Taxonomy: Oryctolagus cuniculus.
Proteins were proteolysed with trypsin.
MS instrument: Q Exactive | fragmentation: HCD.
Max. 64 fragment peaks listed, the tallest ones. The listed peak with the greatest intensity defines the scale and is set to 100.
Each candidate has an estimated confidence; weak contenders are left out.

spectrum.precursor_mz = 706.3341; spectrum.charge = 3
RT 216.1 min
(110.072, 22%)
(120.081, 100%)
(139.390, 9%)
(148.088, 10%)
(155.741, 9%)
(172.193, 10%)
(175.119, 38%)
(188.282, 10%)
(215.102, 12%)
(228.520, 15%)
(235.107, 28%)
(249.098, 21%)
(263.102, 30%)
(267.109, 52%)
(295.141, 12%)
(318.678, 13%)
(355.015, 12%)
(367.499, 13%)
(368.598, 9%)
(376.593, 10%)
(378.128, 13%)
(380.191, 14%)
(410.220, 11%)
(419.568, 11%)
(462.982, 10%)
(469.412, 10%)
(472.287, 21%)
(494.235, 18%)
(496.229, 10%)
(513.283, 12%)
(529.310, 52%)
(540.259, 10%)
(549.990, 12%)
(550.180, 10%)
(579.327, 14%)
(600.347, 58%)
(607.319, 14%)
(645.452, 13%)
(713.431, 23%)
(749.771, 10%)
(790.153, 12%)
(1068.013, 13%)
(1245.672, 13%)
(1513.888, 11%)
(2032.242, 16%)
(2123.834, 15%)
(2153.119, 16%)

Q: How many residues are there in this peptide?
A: 19 residues in total.

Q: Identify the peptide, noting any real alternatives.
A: EHINLGC(mmts)DVDFDIAGPSIR (confident)

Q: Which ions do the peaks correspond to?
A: 175.119 [y1], 472.287 [y4], 529.310 [y5], 600.347 [y6], 713.431 [y7], 267.109 [b2], 380.191 [b3], 494.235 [b4], 607.319 [b5], 249.098 [b2-H2O], 579.327 [a5], 215.102 [internal DV], 235.107 [internal DF-CO], 263.102 [internal DF], 378.128 [internal DFD], 110.072 [H immonium], 120.081 [F immonium]

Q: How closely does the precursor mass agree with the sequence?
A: By calculation the m/z is 706.3312, which means an error of +4.1 ppm.

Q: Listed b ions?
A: b2, b3, b4 and b5.

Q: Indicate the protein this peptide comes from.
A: Non-selective voltage-gated ion channel VDAC1 (VDAC1, Q9TT15), residues 121 to 139.